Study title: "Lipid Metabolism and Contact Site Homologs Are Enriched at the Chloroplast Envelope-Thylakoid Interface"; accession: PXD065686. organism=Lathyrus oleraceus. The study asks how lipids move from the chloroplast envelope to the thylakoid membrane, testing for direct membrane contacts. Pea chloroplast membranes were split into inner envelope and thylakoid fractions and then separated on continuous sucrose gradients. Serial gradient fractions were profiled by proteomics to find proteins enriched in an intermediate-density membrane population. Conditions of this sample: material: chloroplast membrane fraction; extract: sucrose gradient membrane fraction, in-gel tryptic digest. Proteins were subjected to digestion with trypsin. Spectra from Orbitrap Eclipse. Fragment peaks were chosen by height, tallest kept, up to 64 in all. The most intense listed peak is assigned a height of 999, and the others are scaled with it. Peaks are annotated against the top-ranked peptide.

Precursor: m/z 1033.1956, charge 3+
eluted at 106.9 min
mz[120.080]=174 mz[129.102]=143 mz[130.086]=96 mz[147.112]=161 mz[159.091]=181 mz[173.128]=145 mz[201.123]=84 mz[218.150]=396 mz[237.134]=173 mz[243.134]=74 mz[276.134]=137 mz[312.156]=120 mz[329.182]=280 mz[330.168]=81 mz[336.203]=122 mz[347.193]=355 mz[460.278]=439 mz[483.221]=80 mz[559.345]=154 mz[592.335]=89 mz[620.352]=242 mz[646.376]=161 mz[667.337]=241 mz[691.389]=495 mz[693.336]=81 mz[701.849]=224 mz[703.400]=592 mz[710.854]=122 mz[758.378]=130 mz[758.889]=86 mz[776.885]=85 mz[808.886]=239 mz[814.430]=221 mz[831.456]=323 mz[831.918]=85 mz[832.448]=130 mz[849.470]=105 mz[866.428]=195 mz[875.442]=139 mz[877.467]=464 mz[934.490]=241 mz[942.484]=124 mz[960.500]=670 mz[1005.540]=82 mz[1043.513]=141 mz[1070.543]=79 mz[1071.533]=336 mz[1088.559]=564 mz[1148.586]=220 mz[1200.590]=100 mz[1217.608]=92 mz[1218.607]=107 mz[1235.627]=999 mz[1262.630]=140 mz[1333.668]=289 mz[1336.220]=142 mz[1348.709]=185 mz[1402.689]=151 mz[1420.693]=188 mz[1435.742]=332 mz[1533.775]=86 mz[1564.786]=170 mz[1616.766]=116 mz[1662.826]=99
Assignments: [(147.112, "y1 +K"), (218.150, "y2 +A"), (347.193, "y3 +E"), (460.278, "y4 +I"), (559.345, "y5 +V"), (646.376, "y6 +S"), (703.400, "y7 +G"), (831.456, "y8 +Q"), (960.500, "y9 +E"), (1088.559, "y10 +Q"), (1235.627, "y11 +F"), (1348.709, "y12 +L"), (1435.742, "y13 +S"), (1564.786, "y14 +E"), (237.134, "b2 +VH"), (336.203, "b3 +V"), (620.352, "b6 +GNL"), (691.389, "b7 +A"), (877.467, "b8 +W"), (934.490, "b9 +G"), (1148.586, "b11 +VD"), (1262.630, "b12 +N"), (1333.668, "b13 +A"), (667.337, "b13++"), (1420.693, "b14 +S"), (710.854, "b14++"), (1533.775, "b15 +L"), (1662.826, "b16 +E"), (831.918, "b16++"), (129.102, "y1-H2O"), (130.086, "y1-NH3"), (201.123, "y2-NH3"), (329.182, "y3-H2O"), (330.168, "y3-NH3"), (814.430, "y8-NH3"), (942.484, "y9-H2O"), (1070.543, "y10-H2O"), (1071.533, "y10-NH3"), (1217.608, "y11-H2O"), (1218.607, "y11-NH3"), (1402.689, "b14-H2O"), (701.849, "b14-H2O++"), (866.428, "b17-H2O++"), (849.470, "a8"), (243.134, "int LE"), (276.134, "int FQ"), (120.080, "immonium F"), (159.091, "immonium W")]
Best hit: VHVGNLAWGVDNASLESLFQEQGSVIEAK
Probability: 99%
Modifications: none | Calculated monoisotopic mass: 3096.5516 Da | Precursor mass error: +4.3 ppm | Intensity explained: 86% | Backbone bonds with an ion: 24 of 28 | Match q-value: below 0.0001 | From protein: RNA-binding protein cp29b (KIW84_061957, A0A9D4W3X4) | Measured neutral mass: 3096.565 Da